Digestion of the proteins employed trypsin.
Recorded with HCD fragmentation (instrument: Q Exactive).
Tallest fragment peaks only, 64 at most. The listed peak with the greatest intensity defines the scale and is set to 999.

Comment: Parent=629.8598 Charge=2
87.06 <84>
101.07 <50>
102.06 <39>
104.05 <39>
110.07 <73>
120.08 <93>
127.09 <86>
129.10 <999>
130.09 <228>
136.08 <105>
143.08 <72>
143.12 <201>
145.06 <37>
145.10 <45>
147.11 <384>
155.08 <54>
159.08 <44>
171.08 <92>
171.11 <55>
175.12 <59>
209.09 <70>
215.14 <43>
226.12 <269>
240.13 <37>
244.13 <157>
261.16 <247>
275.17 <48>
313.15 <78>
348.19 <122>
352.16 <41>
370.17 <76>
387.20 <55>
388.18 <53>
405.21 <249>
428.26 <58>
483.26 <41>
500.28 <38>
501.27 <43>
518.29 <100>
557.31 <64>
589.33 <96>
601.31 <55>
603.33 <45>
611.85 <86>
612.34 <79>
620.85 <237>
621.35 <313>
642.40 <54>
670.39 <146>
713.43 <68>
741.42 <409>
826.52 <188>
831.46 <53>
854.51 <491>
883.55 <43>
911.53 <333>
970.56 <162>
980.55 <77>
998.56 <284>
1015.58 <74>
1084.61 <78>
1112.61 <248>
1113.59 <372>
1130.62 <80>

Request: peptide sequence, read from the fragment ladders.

The neutral mass calculated from the precursor m/z 629.8598 and charge 2+ is 1257.705 Da.

y ladder from the C-terminus, baseline water + proton = 19.018:
y1 147.11: +128.09 = K
y2 261.16: +114.05 = N
y3 348.19: +87.03 = S
y4 405.21: +57.02 = G
y5 518.29: +113.08 = L/I
y6 589.33: +71.04 = A
y8 831.46: +242.13 = a gap that may be E + L/I, or K + N (this step gives no order)
The whole peptide (MH+) lies 427.25 above the last y ion, matching a gap, left open

With a proton (1.007) as the starting point, the b ladder from the N-terminus reads:
b2 159.08: +158.07 = a gap that may be A + S, or G + T (this step gives no order)
b4 428.26: +269.18 = a gap that may be L/I + R (this step gives no order)
b5 557.31: +129.05 = E
b6 670.39: +113.08 = L/I
b7 741.42: +71.03 = A
b8 854.51: +113.09 = L/I
b9 911.53: +57.02 = G
b10 998.56: +87.03 = S
b11 1112.61: +114.05 = N
Step from the final b ion to the whole peptide (MH+ - H2O): 128.09 = K

Sequence with mass gaps: {158.07}{269.18}ELALGSNK. L = Leu or Ile.

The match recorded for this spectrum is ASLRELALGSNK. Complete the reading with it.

AS accounts for the 158.07 gap (calc. 158.069).
LR accounts for the 269.18 gap (calc. 269.185).
Its calculated mass is 1257.704 Da, and the precursor gives 1257.705.

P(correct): 99%
Peaks accounted for: 87.06 = imm(N), 102.06 = imm(E), 129.10 = y(1)-H2O, 130.09 = y(1)-NH3, 143.12 = LG-CO internal, 145.06 = GS internal, 147.11 = y(1), 159.08 = b(2), 171.11 = LG internal, 244.13 = y(2)-NH3, 261.16 = y(2), 348.19 = y(3), 387.20 = y(4)-H2O, 388.18 = y(4)-NH3, 405.21 = y(4), 428.26 = b(4), 500.28 = y(5)-H2O, 501.27 = y(5)-NH3, 518.29 = y(5), 557.31 = b(5), 589.33 = y(6), 620.85 = precursor-H2O(2+), 621.35 = precursor-NH3(2+), 642.40 = a(6), 670.39 = b(6), 713.43 = a(7), 741.42 = b(7), 826.52 = a(8), 831.46 = y(8), 854.51 = b(8), 911.53 = b(9), 970.56 = a(10), 980.55 = b(10)-H2O, 998.56 = b(10), 1084.61 = a(11), 1112.61 = b(11)